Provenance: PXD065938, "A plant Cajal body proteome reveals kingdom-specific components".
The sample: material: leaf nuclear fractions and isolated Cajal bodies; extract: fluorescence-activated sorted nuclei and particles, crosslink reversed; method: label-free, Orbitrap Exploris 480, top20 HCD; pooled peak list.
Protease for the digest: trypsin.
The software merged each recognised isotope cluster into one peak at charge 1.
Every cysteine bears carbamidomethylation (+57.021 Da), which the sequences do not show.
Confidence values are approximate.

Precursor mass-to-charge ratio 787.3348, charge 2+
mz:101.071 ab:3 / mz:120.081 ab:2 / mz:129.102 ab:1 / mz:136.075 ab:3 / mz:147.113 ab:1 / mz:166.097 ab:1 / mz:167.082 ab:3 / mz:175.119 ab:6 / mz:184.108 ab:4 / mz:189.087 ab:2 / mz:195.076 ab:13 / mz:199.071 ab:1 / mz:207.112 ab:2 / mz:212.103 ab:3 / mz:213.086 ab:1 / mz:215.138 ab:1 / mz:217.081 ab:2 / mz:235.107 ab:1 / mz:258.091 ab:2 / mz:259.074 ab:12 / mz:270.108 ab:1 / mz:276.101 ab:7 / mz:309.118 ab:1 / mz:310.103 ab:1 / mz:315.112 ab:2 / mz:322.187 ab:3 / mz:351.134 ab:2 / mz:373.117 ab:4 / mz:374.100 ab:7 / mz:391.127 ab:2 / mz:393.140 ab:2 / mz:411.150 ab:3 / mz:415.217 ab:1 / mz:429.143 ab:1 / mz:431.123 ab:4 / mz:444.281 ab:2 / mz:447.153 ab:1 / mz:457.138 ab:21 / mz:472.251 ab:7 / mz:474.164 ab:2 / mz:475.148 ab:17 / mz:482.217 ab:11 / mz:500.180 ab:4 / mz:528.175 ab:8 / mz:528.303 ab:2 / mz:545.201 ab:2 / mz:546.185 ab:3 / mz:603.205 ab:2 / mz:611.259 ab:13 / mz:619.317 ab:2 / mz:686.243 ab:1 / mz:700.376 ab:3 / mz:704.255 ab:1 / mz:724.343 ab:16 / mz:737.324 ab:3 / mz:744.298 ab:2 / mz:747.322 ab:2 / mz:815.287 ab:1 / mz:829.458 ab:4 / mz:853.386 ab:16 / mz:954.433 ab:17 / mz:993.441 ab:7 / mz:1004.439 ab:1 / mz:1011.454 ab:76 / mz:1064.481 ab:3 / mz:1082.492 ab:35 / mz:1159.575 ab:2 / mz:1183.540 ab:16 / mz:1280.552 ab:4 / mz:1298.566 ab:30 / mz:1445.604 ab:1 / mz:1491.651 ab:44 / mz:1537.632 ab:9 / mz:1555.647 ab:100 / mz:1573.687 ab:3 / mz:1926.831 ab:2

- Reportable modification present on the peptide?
  Yes, it is modified: oxidation on M2.

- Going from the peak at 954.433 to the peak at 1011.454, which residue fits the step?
  Difference 57.021, in line with glycine (G) (residue mass 57.021).

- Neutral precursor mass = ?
  1572.655 Da, calculated as (m/z − 1.00728) × 2.

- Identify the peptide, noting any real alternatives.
  #1 QM[Oxidation]DTAGTELECFR | near certain, 99%

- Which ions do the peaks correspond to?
  y1 at 175.119, y2 at 322.187, y3 at 482.217, y4 at 611.259, y5 at 724.343, y6 at 853.386, y7 at 954.433, y8 at 1011.454, y9 at 1082.492, y10 at 1183.540, y11 at 1298.566, y12 at 1445.604, b2 at 276.101, b3 at 391.127, y8-H2O at 993.441, y9-H2O at 1064.481, y11-H2O at 1280.552, b2-CH4SO at 212.103, b2-H2O at 258.091, b2-NH3 at 259.074, b3-H2O at 373.117, b3-NH3 at 374.100, b4-H2O at 474.164, b4-NH3 at 475.148, b5-H2O at 545.201, b5-NH3 at 546.185, b6-NH3 at 603.205, b7-NH3 at 704.255, a1 at 101.071, internal DT-CO at 189.087, internal DT-H2O at 199.071, internal DT at 217.081, Imm-F at 120.081

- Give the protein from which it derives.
  Cell division cycle 5-like protein (LOC104244587, A0A1U7YGI3, Nicotiana sylvestris), residues 735 to 747 (not unique: other genes encoding it, 2).

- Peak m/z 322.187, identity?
  m/z: 322.187 | Ion: y2 | Description: the last 2 residues (FR), charge 1+

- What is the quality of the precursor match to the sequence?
  The calculated value is m/z 787.3347, and the resulting error is +0.1 ppm.

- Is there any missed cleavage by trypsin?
  No, none.